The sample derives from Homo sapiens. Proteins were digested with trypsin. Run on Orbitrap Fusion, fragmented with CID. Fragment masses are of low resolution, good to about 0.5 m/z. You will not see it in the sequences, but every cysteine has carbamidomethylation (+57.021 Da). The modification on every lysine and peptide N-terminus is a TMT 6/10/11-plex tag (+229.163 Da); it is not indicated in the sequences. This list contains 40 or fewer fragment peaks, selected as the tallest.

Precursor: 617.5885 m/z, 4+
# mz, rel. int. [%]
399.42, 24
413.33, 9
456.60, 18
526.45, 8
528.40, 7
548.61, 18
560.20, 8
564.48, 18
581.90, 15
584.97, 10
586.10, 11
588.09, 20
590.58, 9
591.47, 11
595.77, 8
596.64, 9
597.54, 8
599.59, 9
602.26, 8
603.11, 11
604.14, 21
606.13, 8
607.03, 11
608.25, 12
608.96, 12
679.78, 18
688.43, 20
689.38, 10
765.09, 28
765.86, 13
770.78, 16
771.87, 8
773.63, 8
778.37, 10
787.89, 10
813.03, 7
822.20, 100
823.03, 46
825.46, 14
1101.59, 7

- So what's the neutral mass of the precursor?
  Applying (m/z − 1.00728) × 4 yields 2466.325 Da.

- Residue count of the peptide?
  A total of 18 residues.

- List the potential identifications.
  GLQCHPSKPLLASCGLDR 0.99

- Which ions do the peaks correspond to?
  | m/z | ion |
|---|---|
| 413.33 | b5++ |
| 526.45 | b10+++ |
| 528.40 | b3+ |
| 548.61 | y13+++ |
| 602.26 | y5-H2O+ |
| 688.43 | b4+ |
| 689.38 | b4+ iso1 |
| 773.63 | y12++ |
| 778.37 | y7+ |
| 813.03 | y13-H2O++ |
| 822.20 | y13++ |
| 825.46 | b5+ |
| 1101.59 | y10+ |

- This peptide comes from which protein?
  WD repeat-containing protein 74 (WDR74, Q6RFH5), residues 274 to 291.